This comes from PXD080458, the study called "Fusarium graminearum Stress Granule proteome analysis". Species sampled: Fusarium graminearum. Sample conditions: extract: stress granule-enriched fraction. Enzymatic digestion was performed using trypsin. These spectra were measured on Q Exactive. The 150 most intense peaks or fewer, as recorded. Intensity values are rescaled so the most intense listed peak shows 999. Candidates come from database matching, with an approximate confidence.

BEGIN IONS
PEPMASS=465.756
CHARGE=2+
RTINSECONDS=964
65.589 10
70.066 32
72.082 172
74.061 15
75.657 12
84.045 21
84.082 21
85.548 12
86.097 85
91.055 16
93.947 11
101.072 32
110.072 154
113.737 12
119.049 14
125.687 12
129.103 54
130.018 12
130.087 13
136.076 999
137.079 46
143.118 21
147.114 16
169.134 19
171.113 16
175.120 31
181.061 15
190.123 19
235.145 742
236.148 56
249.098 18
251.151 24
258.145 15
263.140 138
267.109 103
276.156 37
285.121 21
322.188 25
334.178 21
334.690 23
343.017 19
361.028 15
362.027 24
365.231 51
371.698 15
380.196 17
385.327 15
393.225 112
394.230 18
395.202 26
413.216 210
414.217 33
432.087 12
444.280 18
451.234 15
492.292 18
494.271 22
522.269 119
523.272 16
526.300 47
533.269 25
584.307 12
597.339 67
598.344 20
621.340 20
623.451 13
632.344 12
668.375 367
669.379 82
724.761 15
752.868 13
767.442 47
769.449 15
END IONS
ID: YVAAIHEK - 99%
Chemical formula: C43H67N11O12
Theoretical neutral mass: 929.4971 Da
Intensity explained: 84%
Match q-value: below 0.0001
Annotation:
| m/z | ion |
|---|---|
| 147.114 | y1 |
| 276.156 | y2 |
| 413.216 | y3 |
| 526.300 | y4 |
| 597.339 | y5 |
| 668.375 | y6 |
| 334.690 | y6^2 |
| 767.442 | y7 |
| 263.140 | b2 |
| 334.178 | b3 |
| 129.103 | y1-H2O |
| 130.087 | y1-NH3 |
| 258.145 | y2-H2O |
| 395.202 | y3-H2O |
| 235.145 | a2 |
| 143.118 | internal VA-CO |
| 171.113 | internal VA |
| 249.098 | internal HE-H2O |
| 251.151 | internal IH |
| 267.109 | internal HE |
| 322.188 | internal AIH |
| 380.196 | internal IHE |
| 393.225 | internal AAIH |
| 451.234 | internal AIHE |
| 72.082 | V immonium |
| 84.045 | E-H2O immonium |
| 84.082 | K-NH3 immonium |
| 86.097 | L/I immonium |
| 110.072 | H immonium |
| 136.076 | Y immonium |
| 137.079 | Y immonium M+1 |
| 236.148 | a2 M+1 |
| 394.230 | internal AAIH M+1 |
| 414.217 | y3 M+1 |
| 598.344 | y5 M+1 |
| 669.379 | y6 M+1 |